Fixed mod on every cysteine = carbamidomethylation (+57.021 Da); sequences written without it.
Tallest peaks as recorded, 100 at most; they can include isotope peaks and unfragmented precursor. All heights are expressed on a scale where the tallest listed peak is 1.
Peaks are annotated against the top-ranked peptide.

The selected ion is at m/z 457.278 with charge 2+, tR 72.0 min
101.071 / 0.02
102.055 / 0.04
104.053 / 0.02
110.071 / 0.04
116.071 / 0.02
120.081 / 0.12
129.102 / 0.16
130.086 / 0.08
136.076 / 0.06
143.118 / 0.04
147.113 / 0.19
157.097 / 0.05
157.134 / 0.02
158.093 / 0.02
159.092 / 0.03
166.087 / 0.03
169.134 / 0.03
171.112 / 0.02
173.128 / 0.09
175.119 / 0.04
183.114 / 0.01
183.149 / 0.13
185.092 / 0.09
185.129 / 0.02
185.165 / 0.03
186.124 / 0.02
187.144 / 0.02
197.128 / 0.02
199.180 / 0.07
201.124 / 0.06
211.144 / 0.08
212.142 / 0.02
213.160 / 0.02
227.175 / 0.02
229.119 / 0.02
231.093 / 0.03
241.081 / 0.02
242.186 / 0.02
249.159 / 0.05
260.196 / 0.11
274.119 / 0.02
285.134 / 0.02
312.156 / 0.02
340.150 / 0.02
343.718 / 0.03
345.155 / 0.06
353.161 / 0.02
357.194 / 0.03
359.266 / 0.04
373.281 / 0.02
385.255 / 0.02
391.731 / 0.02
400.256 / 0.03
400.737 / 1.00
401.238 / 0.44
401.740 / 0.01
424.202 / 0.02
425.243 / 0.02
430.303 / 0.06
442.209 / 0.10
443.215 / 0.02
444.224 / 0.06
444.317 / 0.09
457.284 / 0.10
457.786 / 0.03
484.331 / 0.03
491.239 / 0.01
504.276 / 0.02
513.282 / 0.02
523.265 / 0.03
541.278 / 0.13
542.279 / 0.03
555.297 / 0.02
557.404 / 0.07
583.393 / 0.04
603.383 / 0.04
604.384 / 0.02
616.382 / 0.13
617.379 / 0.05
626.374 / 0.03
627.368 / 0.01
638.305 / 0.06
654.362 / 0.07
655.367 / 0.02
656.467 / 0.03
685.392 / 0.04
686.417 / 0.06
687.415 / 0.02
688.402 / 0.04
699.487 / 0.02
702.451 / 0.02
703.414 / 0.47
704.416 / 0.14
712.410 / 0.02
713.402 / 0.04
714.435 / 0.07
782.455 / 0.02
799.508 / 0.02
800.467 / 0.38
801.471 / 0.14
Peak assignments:
* 147.113 = y1 +K
* 260.196 = y2 +I
* 359.266 = y3 +V
* 430.303 = y4 +A
* 616.382 = y5 +W
* 703.414 = y6 +S
* 800.467 = y7 +P
* 400.737 = y7²⁺
* 211.144 = b2 +LP
* 555.297 = b5 +SWA
* 654.362 = b6 +V
* 129.102 = y1-H2O
* 130.086 = y1-NH3
* 242.186 = y2-H2O
* 782.455 = y7-H2O
* 391.731 = y7-H2O²⁺
* 183.149 = a2
* 143.118 = internal-AV-CO
* 157.097 = internal-PS-CO
* 171.112 = internal-AV
* 185.092 = internal-PS
* 185.165 = internal-VI-CO
* 213.160 = internal-VI
* 274.119 = internal-SW
* 345.155 = internal-SWA
* 357.194 = internal-WAV
* 442.209 = internal-PSWA
* 444.224 = internal-SWAV
* 541.278 = internal-PSWAV
* 159.092 = immonium W
* 401.238 = y7²⁺+i
* 401.740 = y7²⁺+2i
* 443.215 = internal-PSWA+i
* 542.279 = internal-PSWAV+i
* 655.367 = b6+i
* 704.416 = y6+i
* 801.471 = y7+i
Putative peptide: LPSWAVIK [0.90]; IPSWAVLK [0.10]
Mass alone cannot separate the I and L versions.
Modifications: none | Intensity explained: 68% | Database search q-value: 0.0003 | Precursor neutral mass: 912.541 Da | Order taken from the database: none

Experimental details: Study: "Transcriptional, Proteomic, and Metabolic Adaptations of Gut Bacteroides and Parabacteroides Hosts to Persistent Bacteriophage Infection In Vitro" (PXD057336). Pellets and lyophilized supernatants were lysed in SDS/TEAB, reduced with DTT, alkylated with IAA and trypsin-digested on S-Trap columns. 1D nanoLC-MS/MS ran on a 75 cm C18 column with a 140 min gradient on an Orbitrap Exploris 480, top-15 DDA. Protease for the digest: trypsin. The mass spectrometer used was Orbitrap Exploris 480, with HCD as the fragmentation method.